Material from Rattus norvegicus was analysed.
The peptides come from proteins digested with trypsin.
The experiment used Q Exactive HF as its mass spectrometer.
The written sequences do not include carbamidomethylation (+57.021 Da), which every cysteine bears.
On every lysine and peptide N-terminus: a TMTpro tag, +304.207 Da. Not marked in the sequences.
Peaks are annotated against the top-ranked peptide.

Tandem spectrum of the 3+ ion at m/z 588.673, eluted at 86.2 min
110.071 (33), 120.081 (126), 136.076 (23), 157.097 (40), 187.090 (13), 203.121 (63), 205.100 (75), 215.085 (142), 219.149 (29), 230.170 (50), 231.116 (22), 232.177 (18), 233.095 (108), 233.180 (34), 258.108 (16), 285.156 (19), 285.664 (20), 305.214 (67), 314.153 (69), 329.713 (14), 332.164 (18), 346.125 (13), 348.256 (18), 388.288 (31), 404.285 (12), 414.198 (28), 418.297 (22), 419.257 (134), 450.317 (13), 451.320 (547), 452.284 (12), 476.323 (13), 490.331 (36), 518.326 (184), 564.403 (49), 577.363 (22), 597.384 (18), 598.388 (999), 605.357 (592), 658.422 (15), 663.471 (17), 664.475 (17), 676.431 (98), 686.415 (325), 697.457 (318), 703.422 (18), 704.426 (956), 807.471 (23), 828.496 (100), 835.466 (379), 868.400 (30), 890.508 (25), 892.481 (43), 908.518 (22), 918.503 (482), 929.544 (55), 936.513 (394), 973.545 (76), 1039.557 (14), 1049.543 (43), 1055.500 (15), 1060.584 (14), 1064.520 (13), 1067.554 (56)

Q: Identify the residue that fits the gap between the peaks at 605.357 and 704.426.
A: For a gap of 99.069, the match is valine (V), with residue mass 99.068.

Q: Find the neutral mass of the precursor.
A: Applying (m/z − 1.00728) × 3 yields 1762.997 Da.

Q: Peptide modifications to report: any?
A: No, none.

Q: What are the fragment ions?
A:
ion	m/z
y1 +K	451.320
y2 +F	598.388
y3 +V	697.457
y4 +M	828.496
y5 +T	929.544
y6 +M	1060.584
b1 +N	419.257
b2 +V	518.326
b3 +S	605.357
b4 +V	704.426
b5 +M	835.466
b6 +T	936.513
b7 +M	1067.554
b4-18	686.415
b6-18	918.503
b7-18	1049.543
a2	490.331
a3	577.363
a4	676.431
a5	807.471
a6	908.518
a7	1039.557
VM-28 internal	203.121
MT-28 internal	205.100
MT-18 internal	215.085
VM internal	231.116
MT internal	233.095
VMT-18 internal	314.153
VMT internal	332.164
imm F	120.081
cleaved tag	305.214

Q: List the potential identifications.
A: {"NVSVMTMVFK": "very high"}